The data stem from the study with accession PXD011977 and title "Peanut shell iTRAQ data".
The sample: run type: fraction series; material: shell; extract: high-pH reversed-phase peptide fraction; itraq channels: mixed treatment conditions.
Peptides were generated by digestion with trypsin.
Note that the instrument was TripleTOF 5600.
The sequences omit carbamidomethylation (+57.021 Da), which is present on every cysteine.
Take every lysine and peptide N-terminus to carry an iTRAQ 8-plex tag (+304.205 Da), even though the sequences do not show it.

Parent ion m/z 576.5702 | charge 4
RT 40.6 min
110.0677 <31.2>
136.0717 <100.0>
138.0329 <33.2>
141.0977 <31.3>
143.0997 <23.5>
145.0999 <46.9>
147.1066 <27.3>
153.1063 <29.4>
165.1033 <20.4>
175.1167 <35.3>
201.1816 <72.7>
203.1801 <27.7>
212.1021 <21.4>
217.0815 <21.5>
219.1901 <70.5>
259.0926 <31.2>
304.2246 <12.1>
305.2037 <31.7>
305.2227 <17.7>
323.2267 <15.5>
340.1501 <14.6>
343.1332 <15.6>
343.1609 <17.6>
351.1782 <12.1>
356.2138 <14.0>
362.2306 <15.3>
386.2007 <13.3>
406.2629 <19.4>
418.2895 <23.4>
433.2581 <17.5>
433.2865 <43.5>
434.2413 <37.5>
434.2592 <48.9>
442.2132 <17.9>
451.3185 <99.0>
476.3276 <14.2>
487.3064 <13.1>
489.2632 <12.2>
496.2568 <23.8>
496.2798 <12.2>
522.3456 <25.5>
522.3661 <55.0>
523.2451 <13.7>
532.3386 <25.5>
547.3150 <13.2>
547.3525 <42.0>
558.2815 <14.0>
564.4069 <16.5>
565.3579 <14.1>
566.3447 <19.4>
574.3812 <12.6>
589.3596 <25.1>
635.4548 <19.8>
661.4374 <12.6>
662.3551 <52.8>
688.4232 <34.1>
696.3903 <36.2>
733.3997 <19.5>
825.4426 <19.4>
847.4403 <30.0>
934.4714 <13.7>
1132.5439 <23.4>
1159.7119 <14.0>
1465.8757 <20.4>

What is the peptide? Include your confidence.
ELDANSESYIELLAK (prob. 0.99)

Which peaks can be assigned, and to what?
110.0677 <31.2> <?>
136.0717 <100.0> <?>
138.0329 <33.2> <?>
141.0977 <31.3> <?>
143.0997 <23.5> <?>
145.0999 <46.9> <?>
147.1066 <27.3> <?>
153.1063 <29.4> <?>
165.1033 <20.4> <?>
175.1167 <35.3> <?>
201.1816 <72.7> <?>
203.1801 <27.7> <?>
212.1021 <21.4> <?>
217.0815 <21.5> <?>
219.1901 <70.5> <?>
259.0926 <31.2> <?>
304.2246 <12.1> <?>
305.2037 <31.7> <?>
305.2227 <17.7> <?>
323.2267 <15.5> <?>
340.1501 <14.6> <?>
343.1332 <15.6> <?>
343.1609 <17.6> <?>
351.1782 <12.1> <?>
356.2138 <14.0> <?>
362.2306 <15.3> <?>
386.2007 <13.3> <?>
406.2629 <19.4> <a1>
418.2895 <23.4> <?>
433.2581 <17.5> <?>
433.2865 <43.5> <?>
434.2413 <37.5> <?>
434.2592 <48.9> <b1>
442.2132 <17.9> <?>
451.3185 <99.0> <y1>
476.3276 <14.2> <?>
487.3064 <13.1> <y6-17(2+)>
489.2632 <12.2> <?>
496.2568 <23.8> <?>
496.2798 <12.2> <?>
522.3456 <25.5> <y2>
522.3661 <55.0> <?>
523.2451 <13.7> <?>
532.3386 <25.5> <?>
547.3150 <13.2> <?>
547.3525 <42.0> <?>
558.2815 <14.0> <?>
564.4069 <16.5> <?>
565.3579 <14.1> <?>
566.3447 <19.4> <?>
574.3812 <12.6> <?>
589.3596 <25.1> <?>
635.4548 <19.8> <?>
661.4374 <12.6> <?>
662.3551 <52.8> <b3>
688.4232 <34.1> <?>
696.3903 <36.2> <?>
733.3997 <19.5> <b4>
825.4426 <19.4> <?>
847.4403 <30.0> <b5>
934.4714 <13.7> <b6>
1132.5439 <23.4> <b8-18>
1159.7119 <14.0> <?>
1465.8757 <20.4> <?>

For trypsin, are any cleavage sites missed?
Count: 0.

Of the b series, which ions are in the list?
b1, b3, b4, b5 and b6.